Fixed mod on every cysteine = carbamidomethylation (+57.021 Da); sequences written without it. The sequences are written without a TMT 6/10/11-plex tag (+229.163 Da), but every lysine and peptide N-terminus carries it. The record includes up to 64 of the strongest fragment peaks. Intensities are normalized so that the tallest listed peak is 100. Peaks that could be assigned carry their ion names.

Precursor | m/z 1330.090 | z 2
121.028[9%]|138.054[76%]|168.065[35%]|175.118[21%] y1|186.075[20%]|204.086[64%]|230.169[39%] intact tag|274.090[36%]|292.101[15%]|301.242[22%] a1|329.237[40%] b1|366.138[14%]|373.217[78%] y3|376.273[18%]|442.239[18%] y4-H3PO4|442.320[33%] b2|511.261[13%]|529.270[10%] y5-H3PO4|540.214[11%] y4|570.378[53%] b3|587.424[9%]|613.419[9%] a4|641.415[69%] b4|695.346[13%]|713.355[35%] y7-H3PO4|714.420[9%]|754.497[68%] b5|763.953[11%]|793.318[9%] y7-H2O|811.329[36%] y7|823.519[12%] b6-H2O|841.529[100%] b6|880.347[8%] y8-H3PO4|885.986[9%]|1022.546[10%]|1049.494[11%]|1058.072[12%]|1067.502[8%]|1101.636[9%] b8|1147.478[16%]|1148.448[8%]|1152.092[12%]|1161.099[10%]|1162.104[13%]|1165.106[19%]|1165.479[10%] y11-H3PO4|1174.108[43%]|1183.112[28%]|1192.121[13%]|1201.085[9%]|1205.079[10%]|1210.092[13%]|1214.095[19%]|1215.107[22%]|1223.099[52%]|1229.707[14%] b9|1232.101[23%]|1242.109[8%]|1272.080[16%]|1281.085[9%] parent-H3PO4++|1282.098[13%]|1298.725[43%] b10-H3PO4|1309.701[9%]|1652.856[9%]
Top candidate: VLQALSPYQS[Phospho]PSTS[Phospho]PSSS[Phospho]PTR, probable, 90%
Monoisotopic mass: 2658.1584 Da
Bonds covered: 12 of 20
From protein: choline-phosphate cytidylyltransferase (pcyt1bb, A0A0R4IKK6)
Observed mass: 2658.165 Da

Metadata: Organism(s): Danio rerio. Digestion: trypsin. Measured on Q Exactive Plus (HCD).